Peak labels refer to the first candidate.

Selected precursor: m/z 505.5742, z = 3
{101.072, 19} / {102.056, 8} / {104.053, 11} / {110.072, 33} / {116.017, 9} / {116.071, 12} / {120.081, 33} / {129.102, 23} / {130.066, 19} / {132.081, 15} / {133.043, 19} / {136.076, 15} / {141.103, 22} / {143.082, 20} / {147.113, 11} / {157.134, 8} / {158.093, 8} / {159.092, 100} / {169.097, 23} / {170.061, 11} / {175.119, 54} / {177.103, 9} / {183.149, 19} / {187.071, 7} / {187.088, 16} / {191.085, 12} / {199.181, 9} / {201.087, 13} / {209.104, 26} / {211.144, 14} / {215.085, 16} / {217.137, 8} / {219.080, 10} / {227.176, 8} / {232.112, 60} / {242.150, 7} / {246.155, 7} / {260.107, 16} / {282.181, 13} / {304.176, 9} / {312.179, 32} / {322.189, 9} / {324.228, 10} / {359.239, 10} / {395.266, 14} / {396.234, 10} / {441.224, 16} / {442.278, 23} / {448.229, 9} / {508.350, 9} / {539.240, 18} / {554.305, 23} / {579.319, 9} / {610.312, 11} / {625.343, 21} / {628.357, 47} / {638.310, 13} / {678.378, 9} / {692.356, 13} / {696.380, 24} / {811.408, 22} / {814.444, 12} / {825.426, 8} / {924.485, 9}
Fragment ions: 175.12: y1 | 312.18: y2 | 441.22: y3 | 554.31: y4 | 625.34: y5 | 696.38: y6 | 811.41: y7 | 924.49: y8 | 260.11: b2 | 158.09: y1-NH3 | 133.04: a1 | 232.11: a2 | 102.06: immonium E | 104.05: immonium M | 110.07: immonium H
Assignment: C[Carbamidomethyl]VE[Methyl]GMIDAALEHR (prob. 85%); alternatively something unlisted (prob. 15%)
Modified residues: carbamidomethylation on C1 and methylation on E3 | Calculated monoisotopic mass: 1513.7017 Da | Mass error: -0.6 ppm | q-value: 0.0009 | From protein: UDP-galactopyranose mutase (NCU01824, Q1K582)

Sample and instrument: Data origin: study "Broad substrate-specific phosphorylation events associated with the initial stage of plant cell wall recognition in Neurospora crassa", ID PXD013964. Sample origin: Neurospora crassa. The sample: strain: FGSC 2489; genotype: wild type; medium: Vogel's salts, pre-grown on 2% sucrose; treatment: D-galacturonic acid + L-rhamnose; dose: 1 mM each; time: 2 minute. Cleavage enzyme: trypsin. The mass spectrometer was Q Exactive.